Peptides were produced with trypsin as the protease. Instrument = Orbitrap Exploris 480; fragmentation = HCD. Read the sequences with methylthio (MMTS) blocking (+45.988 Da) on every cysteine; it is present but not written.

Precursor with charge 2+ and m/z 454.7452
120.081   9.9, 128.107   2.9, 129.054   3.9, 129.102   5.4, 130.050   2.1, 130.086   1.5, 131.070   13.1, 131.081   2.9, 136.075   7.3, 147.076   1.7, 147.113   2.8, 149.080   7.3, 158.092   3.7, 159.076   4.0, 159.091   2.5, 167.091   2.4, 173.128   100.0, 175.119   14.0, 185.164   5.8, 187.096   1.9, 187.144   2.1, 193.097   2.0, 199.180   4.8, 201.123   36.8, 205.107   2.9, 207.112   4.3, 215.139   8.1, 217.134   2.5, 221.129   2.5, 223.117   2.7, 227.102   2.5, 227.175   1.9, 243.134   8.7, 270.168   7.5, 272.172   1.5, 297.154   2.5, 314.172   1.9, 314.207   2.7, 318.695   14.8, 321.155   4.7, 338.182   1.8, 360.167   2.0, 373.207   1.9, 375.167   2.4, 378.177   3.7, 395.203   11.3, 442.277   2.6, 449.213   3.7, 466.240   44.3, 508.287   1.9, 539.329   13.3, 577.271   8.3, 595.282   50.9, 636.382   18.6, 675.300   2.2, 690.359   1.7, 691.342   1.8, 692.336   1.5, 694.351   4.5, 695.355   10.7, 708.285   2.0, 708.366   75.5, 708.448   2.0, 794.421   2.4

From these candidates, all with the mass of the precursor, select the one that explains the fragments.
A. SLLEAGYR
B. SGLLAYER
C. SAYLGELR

Which one? A, SLLEAGYR.

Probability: 0.99
Labelled peaks:
ion	m/z
a2	173.128
y6	708.366
y5	595.282
y4	466.240
b2	201.123
y1	175.119
y3	395.203
LE internal	243.134
y5-18	577.271
LE-28 internal	215.139
Imm-Y	136.075
LL-28 internal	199.180
y2-17	321.155
y4-17	449.213
y3-17	378.177
y1-17	158.092
b3	314.207
LL internal	227.175
LEA internal	314.172
y6-17	691.342
y2	338.182
y6-18	690.359